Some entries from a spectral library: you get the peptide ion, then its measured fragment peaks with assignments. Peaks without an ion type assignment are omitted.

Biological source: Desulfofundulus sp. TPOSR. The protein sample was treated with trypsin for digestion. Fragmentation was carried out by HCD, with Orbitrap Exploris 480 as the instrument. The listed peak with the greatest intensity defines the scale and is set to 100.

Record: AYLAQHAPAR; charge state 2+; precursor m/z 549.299
(750.404 100) = y7
(551.306 93) = y5
(207.114 69) = a2
(235.109 68) = b2
(863.482 56) = y8
(343.208 53) = y3
(348.192 51) = b3
(679.366 50) = y6
(414.245 50) = y4
(136.077 48) = immonium Y
(432.247 39) = y8 2+
(110.072 31) = immonium H
(375.704 26) = y7 2+
(175.120 22) = y1
(662.340 13) = y6-NH3
(340.187 13) = y6 2+
(513.776 13) = y9 2+
(684.345 12) = b6
(846.461 11) = y8-NH3
(112.088 10) = immonium R-NH3
Posterior probability: 99%

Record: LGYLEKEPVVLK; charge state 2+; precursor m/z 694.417
(136.076 100) = immonium Y
(941.571 79) = y8
(334.177 71) = b3
(147.113 65) = y1
(260.198 64) = y2
(1128.635 54) = b10
(812.528 53) = y7
(129.103 51) = y1-H2O
(637.873 50) = y11 2+
(555.388 45) = y5
(1029.567 45) = b9
(833.441 41) = b7
(1054.659 38) = y9
(609.362 38) = y10 2+
(527.830 33) = y9 2+
(684.432 28) = y6
(130.087 23) = y1-NH3
(359.266 21) = y3
(1241.721 17) = b11
(666.426 17) = y6-H2O
(465.752 17) = b8 2+
(419.267 14) = a4
(815.435 14) = b7-H2O
(576.303 13) = b5
(447.266 11) = b4
(463.220 11) = int. GYLE
(242.186 10) = y2-H2O
(240.136 9) = int. EK-H2O
(704.405 8) = b6
(923.565 8) = y8-H2O
(1274.732 7) = y11
(171.114 7) = b2
(548.314 7) = a5
(296.199 7) = int. PVV
(249.162 7) = int. YL-CO
(515.288 7) = b9 2+
(1100.645 6) = a10
(221.094 6) = int. GY
(1217.725 6) = y10
(258.147 5) = int. EK
(454.270 5) = int. KEPV
(197.130 5) = int. PV
(277.156 5) = int. YL
(471.290 5) = y8 2+
(425.243 5) = int. EPVV
(243.137 4) = int. LE
(462.287 4) = y8-H2O 2+
(409.284 4) = int. PVVL
(185.166 4) = int. VL-CO
(1110.624 4) = b10-H2O
(213.162 4) = int. VL
(417.219 3) = b7 2+
(564.826 3) = b10 2+
(406.770 3) = y7 2+
(143.118 3) = a2
(930.501 3) = b8
Posterior probability: 99%

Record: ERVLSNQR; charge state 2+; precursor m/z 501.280
(436.758 100) = y7 2+
(492.274 77) = prec-H2O 2+
(716.409 51) = y6
(175.120 33) = y1
(617.341 31) = y5
(504.255 29) = y4
(269.126 24) = b2-NH3
(699.382 18) = b6
(286.153 18) = b2
(799.442 14) = a7
(827.441 12) = b7
(498.306 9) = b4
(112.087 9) = immonium R-NH3
(428.245 7) = y7-NH3 2+
(303.177 7) = y2
(682.358 7) = b6-NH3
(368.195 6) = b3-NH3
(585.335 6) = b5
(102.055 6) = a1
(158.093 4) = y1-NH3
(157.110 4) = y1-H2O
(698.400 4) = y6-H2O
(101.071 4) = immonium Q
Posterior probability: 99%

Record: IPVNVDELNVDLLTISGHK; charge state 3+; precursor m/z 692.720
(642.360 100) = y6
(755.442 67) = y7
(767.396 63) = b7
(983.555 57) = y9
(994.529 49) = b9
(1208.609 37) = b11
(868.532 35) = y8
(880.491 27) = b8
(129.103 27) = y1-H2O
(428.226 26) = y4
(541.315 23) = y5
(1082.622 16) = y10
(638.356 15) = b6
(523.324 13) = b5
(1196.671 13) = y11
(654.316 11) = int. PVNVDE
(341.195 11) = y3
(410.240 10) = int. PVNV
(624.351 10) = y6-H2O
(102.056 9) = immonium E
(862.478 8) = b8-H2O
(1191.612 8) = b11-NH3
(525.270 7) = int. PVNVD
(737.429 7) = y7-H2O
(311.173 6) = int. PVN
Posterior probability: 95%

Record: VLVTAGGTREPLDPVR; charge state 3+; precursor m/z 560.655
(734.402 100) = y14 2+
(371.241 100) = y3
(684.868 81) = y13 2+
(185.165 73) = a2
(533.285 58) = y9-NH3 2+
(213.160 57) = b2
(634.343 32) = y12 2+
(598.825 26) = y11 2+
(175.120 19) = y1
(791.443 18) = y15 2+ 13C
(790.945 16) = y15 2+
(696.407 7) = y6
(201.124 6) = int. VT
(312.231 5) = b3
(354.214 4) = y3-NH3
(173.128 4) = int. VT-CO
(183.149 3) = int. PL-CO
(211.143 3) = int. PL
(676.352 3) = y13-NH3 2+
(145.097 3) = int. TA-CO
(173.092 2) = int. TA
(314.209 2) = int. LVT
(486.272 2) = y4
Posterior probability: 99%